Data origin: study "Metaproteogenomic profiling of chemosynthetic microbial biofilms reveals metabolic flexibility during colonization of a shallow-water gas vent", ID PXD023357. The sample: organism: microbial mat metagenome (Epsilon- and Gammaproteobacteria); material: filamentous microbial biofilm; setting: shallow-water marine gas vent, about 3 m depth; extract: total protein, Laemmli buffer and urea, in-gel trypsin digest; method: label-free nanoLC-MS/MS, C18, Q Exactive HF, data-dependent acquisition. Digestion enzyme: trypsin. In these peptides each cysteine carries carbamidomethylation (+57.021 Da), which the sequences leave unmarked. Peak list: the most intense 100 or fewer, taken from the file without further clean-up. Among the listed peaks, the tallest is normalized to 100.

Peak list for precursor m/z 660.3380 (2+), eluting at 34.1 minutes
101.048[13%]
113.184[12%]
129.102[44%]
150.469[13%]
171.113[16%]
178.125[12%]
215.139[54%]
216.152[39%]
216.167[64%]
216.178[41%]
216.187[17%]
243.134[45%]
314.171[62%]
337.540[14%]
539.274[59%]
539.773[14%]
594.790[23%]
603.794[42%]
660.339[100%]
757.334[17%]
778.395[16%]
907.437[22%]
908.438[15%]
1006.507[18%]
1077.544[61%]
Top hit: IEAVQ[Deamidated]KEGETSK
Estimated confidence: good
Runners-up: nothing close
PTMs: deamidation on Q5
Formula: C55H94N14O23
Theoretical neutral mass: 1318.6616 Da
Error: -0.1 ppm
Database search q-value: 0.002
Precursor neutral mass: 1318.661 Da
Order taken from the database: K6-K12
Peaks accounted for: 660.339 is parent(2+) | 314.171 is b3 | 1077.544 is y10 | 539.274 is y10(2+) | 215.139 is a2 | 243.134 is b2 | 129.102 is y1-18 | 603.794 is y11(2+) | 594.790 is y11-18(2+) | 907.437 is y8 | 1006.507 is y9 | 171.113 is internal AV | 778.395 is y7 | 908.438 is y8 M+1 | 539.773 is y10(2+) M+1